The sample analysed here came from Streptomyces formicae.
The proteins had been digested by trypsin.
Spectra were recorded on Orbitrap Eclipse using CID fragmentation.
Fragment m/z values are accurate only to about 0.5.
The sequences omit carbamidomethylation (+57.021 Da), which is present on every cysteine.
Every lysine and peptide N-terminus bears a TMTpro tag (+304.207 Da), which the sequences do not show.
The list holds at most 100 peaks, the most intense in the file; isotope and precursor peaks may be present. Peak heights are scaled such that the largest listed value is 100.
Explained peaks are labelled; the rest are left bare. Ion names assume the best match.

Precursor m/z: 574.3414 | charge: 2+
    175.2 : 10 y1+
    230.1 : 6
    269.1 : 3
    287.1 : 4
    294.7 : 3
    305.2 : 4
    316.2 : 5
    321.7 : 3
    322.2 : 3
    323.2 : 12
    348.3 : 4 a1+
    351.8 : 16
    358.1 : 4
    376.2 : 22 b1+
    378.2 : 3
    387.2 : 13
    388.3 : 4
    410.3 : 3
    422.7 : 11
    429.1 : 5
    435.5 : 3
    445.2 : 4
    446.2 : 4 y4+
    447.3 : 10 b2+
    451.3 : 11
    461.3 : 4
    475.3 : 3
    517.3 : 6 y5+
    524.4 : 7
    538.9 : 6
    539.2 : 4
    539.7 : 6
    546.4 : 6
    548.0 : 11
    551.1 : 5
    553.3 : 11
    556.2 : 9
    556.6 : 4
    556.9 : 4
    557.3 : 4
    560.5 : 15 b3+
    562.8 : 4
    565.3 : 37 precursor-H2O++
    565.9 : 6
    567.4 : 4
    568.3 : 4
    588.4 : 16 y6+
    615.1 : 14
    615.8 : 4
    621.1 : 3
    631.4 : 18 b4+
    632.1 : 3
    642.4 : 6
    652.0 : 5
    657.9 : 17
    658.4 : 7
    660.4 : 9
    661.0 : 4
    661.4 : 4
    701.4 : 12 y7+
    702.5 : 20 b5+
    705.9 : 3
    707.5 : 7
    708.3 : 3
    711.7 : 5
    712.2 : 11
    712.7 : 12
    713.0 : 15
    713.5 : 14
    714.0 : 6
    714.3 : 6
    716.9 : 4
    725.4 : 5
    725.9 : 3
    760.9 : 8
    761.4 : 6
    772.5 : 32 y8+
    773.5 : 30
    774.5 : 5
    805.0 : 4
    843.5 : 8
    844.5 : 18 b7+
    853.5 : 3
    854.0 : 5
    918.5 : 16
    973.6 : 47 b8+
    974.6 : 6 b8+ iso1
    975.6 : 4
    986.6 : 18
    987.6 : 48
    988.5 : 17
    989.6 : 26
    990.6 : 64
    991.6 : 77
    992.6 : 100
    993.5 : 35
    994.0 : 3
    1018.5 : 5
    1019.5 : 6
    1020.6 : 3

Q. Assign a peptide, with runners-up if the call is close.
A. AALAAAAER 99%